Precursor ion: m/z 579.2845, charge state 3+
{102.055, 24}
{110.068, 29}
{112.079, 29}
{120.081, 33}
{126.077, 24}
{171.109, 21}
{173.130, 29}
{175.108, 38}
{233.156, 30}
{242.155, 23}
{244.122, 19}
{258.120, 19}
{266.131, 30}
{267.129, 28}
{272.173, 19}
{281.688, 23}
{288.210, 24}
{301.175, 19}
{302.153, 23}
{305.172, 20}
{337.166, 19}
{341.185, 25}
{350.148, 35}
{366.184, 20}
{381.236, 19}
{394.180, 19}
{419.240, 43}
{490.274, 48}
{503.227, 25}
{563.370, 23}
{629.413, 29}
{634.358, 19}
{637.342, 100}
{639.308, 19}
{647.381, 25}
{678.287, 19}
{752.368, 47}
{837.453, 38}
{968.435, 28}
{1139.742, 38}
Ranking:
* HQATTSSGESIFAMLR | 90%
PTMs: none; Molecular formula: C73H118N22O25S; Theoretical neutral mass: 1734.8359 Da; Precursor error: -2.4 ppm; Share of listed intensity explained: 31%; Precursor neutral mass: 1734.832 Da
Identified fragments:
{102.055, 24} "imm(E)"
{110.068, 29} "imm(H)"
{112.079, 29} "?"
{120.081, 33} "imm(F)"
{126.077, 24} "?"
{171.109, 21} "?"
{173.130, 29} "?"
{175.108, 38} "?"
{233.156, 30} "?"
{242.155, 23} "?"
{244.122, 19} "?"
{258.120, 19} "?"
{266.131, 30} "?"
{267.129, 28} "?"
{272.173, 19} "?"
{281.688, 23} "?"
{288.210, 24} "?"
{301.175, 19} "?"
{302.153, 23} "?"
{305.172, 20} "?"
{337.166, 19} "?"
{341.185, 25} "?"
{350.148, 35} "FAM internal"
{366.184, 20} "?"
{381.236, 19} "?"
{394.180, 19} "?"
{419.240, 43} "y3"
{490.274, 48} "y4"
{503.227, 25} "?"
{563.370, 23} "?"
{629.413, 29} "?"
{634.358, 19} "?"
{637.342, 100} "y5"
{639.308, 19} "?"
{647.381, 25} "?"
{678.287, 19} "?"
{752.368, 47} "?"
{837.453, 38} "y7"
{968.435, 28} "?"
{1139.742, 38} "?"

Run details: Organism: Corynebacterium glutamicum ATCC 13032. Experimental condition: strain: ATCC 13032; genotype: wild type; material: cells; medium: glucose minimal medium; time: late exponential phase; treatment: regular iron; dose: 36 µM iron. Proteins were proteolysed with trypsin. Instrument of acquisition: TripleTOF 6600.